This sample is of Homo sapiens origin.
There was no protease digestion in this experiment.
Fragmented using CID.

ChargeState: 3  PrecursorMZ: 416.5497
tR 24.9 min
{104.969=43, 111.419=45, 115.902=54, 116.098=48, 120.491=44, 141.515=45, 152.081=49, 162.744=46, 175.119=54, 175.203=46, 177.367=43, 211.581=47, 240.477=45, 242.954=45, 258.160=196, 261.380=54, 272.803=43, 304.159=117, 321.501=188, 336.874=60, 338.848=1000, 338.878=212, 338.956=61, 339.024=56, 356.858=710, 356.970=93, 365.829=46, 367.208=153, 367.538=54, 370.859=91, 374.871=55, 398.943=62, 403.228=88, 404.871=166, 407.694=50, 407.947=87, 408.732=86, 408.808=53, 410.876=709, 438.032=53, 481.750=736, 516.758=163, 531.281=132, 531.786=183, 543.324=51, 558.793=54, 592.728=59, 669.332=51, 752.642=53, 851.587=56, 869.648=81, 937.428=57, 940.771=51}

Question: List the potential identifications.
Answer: WVHRHEVER, 99%

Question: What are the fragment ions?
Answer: y1 (175.119) | a2 (258.160) | y2 (304.159) | y7+++ (321.501) | y3 (403.228) | precursor-NH3+++ (410.876) | y7++ (481.750) | y8++ (531.281) | y5 (669.332)